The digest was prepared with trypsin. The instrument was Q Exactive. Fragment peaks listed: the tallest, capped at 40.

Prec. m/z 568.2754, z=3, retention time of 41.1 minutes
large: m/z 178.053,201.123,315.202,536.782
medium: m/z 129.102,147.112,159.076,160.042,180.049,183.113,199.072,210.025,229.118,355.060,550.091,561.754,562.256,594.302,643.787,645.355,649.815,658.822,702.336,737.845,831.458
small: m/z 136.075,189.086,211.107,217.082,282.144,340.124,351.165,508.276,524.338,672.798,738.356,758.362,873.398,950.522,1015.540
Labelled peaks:
y1	147.112
y3	315.202
y6	645.355
y8	831.458
y10	1015.540
y10^2+	508.276
y11^2+	536.782
y12^2+	594.302
y13^2+	658.822
y14^2+	702.336
y15^2+	737.845
b2	229.118
y1-18	129.102
y13-18^2+	649.815
b2-18	211.107
b3-18	282.144
a2	201.123
int AS	159.076
int SE-28	189.086
int SE-18	199.072
int SE	217.082
Possible identities: {"EVASEDGPSSVSKDPAK": "firm"}
Chemical formula: C70H115N19O30
Error: -0.8 ppm
Share of listed intensity explained: 61%
Bonds covered: 10 of 16
Measured neutral mass: 1701.804 Da